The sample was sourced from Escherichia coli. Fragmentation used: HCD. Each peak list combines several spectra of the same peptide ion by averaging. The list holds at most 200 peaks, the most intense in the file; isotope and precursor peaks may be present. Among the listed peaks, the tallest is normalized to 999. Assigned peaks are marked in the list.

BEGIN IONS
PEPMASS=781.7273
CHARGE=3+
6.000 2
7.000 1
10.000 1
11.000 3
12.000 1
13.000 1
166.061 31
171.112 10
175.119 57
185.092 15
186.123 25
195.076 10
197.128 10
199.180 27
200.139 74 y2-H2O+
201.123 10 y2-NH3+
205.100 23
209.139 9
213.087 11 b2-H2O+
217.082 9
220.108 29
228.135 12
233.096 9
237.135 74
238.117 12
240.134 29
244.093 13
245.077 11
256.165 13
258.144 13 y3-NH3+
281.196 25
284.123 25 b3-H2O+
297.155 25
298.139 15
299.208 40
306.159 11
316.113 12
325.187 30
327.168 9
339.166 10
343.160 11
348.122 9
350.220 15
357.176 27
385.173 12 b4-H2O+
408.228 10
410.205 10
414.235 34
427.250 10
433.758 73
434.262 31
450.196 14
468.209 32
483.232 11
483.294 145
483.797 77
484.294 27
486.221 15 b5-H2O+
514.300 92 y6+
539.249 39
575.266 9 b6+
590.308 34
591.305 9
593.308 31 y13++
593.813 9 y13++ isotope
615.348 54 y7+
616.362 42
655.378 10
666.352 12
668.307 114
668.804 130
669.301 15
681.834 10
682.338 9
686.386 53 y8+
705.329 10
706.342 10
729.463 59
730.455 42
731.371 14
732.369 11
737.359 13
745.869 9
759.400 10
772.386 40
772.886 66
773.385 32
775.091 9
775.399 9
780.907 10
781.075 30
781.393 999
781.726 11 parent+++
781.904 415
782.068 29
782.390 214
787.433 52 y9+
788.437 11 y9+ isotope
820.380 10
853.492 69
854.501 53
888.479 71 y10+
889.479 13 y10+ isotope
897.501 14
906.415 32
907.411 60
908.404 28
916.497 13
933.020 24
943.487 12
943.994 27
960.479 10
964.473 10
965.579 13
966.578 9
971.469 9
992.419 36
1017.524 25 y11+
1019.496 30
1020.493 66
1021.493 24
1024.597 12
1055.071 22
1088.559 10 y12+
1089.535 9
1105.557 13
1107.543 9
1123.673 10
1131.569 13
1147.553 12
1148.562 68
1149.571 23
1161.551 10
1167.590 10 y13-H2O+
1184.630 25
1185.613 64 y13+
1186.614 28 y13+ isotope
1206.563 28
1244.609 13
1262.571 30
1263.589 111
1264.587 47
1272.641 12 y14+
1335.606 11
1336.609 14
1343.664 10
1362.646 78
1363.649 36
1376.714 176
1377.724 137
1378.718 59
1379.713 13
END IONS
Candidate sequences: {"ETATTAPVQTASPAQ[Deamidated]TTATPAAGAK": 0.90}
Mods: deamidation on Q15; Formula: C98H163N27O39; Monoisotopic mass: 2342.1601 Da; Bond coverage: 10 of 24; Protein: Cell division protein DamX (damX, P11557); Order not fixed by the main ion series: E1-A6, P7-A11, P20-K25